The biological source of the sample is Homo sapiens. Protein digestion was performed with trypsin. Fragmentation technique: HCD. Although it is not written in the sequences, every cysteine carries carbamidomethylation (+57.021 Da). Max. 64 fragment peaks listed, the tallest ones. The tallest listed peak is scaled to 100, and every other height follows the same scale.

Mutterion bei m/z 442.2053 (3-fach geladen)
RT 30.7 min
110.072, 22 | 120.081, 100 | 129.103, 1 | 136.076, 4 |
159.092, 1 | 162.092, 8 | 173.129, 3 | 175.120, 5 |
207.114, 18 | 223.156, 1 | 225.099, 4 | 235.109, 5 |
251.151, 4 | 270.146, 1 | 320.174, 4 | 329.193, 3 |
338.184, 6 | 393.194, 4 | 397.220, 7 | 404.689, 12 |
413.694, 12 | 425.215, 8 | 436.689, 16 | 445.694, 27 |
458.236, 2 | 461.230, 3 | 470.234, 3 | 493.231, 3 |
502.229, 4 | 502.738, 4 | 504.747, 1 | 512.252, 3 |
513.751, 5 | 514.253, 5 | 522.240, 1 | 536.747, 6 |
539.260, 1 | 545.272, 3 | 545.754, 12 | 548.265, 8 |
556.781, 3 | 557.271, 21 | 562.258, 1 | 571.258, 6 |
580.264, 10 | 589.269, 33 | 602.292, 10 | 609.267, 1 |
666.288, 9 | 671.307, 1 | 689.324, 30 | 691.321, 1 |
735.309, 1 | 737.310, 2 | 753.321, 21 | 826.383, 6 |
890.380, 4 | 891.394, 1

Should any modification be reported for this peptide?
Yes, oxidation on M11.

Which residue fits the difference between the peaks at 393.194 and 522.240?
The peaks are 129.046 apart, matching glutamate (E) with residue mass 129.043.

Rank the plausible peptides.
FSSLHSGSEAM(ox)R [almost certain, 99%]

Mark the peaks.
y1 = 175.120 | y3 = 393.194 | y4 = 522.240 | y5 = 609.267 | y6 = 666.288 | y7 = 753.321 | y8 = 890.380 | y8^2+ = 445.694 | y10^2+ = 545.754 | y11^2+ = 589.269 | b2 = 235.109 | b10^2+ = 502.229 | y3-64 = 329.193 | y4-64 = 458.236 | y5-64 = 545.272 | y6-64 = 602.292 | y7-64 = 689.324 | y7-18 = 735.309 | y8-64 = 826.383 | y8-64^2+ = 413.694 | y8-18^2+ = 436.689 | y10-64^2+ = 513.751 | y10-18^2+ = 536.747 | y11-64^2+ = 557.271 | y11-18^2+ = 580.264 | a2 = 207.114 | int. LH-28 = 223.156 | int. HS = 225.099 | int. LH = 251.151 | int. SLH-18 = 320.174 | int. SLH = 338.184 | int. SSLH = 425.215 | immonium H = 110.072 | immonium F = 120.081 | y10-64^2+ M+1 = 514.253

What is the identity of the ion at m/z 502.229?
The peak at m/z 502.229 is the ion b10^2+, which here means the first 10 residues (FSSLHSGSEA), charge 2+.

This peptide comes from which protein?
POU domain, class 4, transcription factor 3 (POU4F3, Q15319), residues 21 to 32.